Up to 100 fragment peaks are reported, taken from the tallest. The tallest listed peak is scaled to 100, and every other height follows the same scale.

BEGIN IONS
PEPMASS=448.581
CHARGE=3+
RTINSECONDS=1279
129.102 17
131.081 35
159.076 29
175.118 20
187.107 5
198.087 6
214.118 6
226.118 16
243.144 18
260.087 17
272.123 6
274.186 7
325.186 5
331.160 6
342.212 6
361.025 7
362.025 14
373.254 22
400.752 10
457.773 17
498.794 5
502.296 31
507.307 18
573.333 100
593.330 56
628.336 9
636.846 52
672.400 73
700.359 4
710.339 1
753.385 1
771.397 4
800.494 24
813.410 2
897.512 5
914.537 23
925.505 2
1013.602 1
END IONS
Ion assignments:
| m/z | ion |
|---|---|
| 175.118 | y1 |
| 274.186 | y2 |
| 373.254 | y3 |
| 502.296 | y4 |
| 573.333 | y5 |
| 672.400 | y6 |
| 800.494 | y7 |
| 400.752 | y7++ |
| 914.537 | y8 |
| 457.773 | y8++ |
| 1013.602 | y9 |
| 507.307 | y9++ |
| 593.330 | y11++ |
| 636.846 | y12++ |
| 159.076 | b2 |
| 771.397 | b8 |
| 897.512 | y8-NH3 |
| 498.794 | y9-NH3++ |
| 628.336 | y12-NH3++ |
| 198.087 | b3-H2O |
| 753.385 | b8-H2O |
| 131.081 | a2 |
| 214.118 | internal VN |
| 243.144 | internal NK |
| 260.087 | internal SGD |
| 272.123 | internal GDV |
| 342.212 | internal VNK |
Best candidate: ASGDVNKVAEVVR
Match confidence: 99%
Close rivals: none found
Monoisotopic mass: 1342.7205 Da
Explained intensity: 88%
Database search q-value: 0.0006
Protein match: RNA polymerase-binding transcription factor CarD (carD, A0R561)
Position in protein: 97-109
Protein's organism: Mycolicibacterium smegmatis
Specificity: one end was not made by the enzyme
Residues the ladder does not order: G3-D4

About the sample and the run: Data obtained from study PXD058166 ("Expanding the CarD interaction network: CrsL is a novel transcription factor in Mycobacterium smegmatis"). Organism of origin: Mycolicibacterium smegmatis. Sample details: material: cells; genotype: CarD-FLAG; treatment: anhydrotetracycline induction; dose: 1 ng/mL anhydrotetracycline; time: exponential phase (6 h); medium: Middlebrook 7H9 with 0.2% glycerol and 0.05% Tween 80; extract: anti-FLAG immunoprecipitation eluate. Protein digestion was performed with trypsin. Instrument: Orbitrap Fusion Lumos; fragmentation: HCD.